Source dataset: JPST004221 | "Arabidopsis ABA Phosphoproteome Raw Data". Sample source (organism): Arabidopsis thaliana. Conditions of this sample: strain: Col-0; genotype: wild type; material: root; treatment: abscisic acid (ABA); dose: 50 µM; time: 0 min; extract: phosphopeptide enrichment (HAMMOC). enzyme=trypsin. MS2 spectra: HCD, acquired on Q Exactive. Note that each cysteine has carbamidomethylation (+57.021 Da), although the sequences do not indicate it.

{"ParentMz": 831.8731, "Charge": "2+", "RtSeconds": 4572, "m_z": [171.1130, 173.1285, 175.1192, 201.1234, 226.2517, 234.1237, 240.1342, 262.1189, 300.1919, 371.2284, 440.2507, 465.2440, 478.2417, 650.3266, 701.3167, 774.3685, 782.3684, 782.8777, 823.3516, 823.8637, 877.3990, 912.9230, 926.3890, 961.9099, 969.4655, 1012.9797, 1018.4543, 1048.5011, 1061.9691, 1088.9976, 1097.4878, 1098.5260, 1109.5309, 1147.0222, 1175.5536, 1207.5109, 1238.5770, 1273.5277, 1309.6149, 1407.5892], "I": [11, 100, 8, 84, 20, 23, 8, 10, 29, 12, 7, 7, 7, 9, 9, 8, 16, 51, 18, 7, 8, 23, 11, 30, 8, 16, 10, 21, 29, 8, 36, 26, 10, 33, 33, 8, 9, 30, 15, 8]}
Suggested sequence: NFKPDS[+79.9663]MLGQGGFGK - 0.90
Modified residues: phosphorylation on S6; Molecular formula: C70H108N19O24PS; Precursor mass error: +2.6 ppm; Explained intensity: 23%; Backbone bonds with an ion: 4 of 14; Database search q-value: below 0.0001; Residues the ladder does not order: N1-F2, P4-L8, G9-Q10, G11-K15
Annotation: 465.2440 y5; 650.3266 y7; 1273.5277 y12; 701.3167 y13++; 262.1189 b2; 1175.5536 y12-H3PO4; 234.1237 a2; 782.8777 precursor-H3PO4++; 823.3516 precursor-NH3++